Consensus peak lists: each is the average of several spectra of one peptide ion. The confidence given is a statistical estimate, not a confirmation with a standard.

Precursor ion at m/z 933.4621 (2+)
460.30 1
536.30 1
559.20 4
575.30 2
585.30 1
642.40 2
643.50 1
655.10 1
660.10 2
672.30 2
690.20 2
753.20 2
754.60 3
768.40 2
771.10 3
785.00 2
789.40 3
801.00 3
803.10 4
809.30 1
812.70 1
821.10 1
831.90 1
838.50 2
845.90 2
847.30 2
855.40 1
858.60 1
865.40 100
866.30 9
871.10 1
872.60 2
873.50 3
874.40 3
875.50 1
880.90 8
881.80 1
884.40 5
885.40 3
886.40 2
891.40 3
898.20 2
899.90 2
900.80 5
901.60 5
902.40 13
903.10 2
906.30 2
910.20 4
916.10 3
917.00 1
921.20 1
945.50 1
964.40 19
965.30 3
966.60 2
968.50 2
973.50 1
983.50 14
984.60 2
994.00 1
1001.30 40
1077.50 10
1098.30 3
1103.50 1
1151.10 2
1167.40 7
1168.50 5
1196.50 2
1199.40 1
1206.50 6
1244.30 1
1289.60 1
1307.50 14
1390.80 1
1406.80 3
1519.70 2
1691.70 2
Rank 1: M[Oxidation]AQLVTELVPTMDM[Oxidation]VR (confidence 75%) / M[Oxidation]AQLVTELVPTM[Oxidation]DMVR (confidence 20%)
Assignments (best match): y7 865.40 | y8 964.40 | y9 1077.50 | y10 1206.50 | y11 1307.50 | y12 1406.80 | y13 1519.70 | b5 559.20 | b7 789.40 | b8 902.40 | b9 1001.30 | b15 1691.70 | b8-18 884.40 | b9-18 983.50 | y7+i 866.30 | y8+i 965.30

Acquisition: The origin of the sample is Escherichia coli. Which fragmentation method? CID. MS2 resolution: low (0.5 m/z tolerance).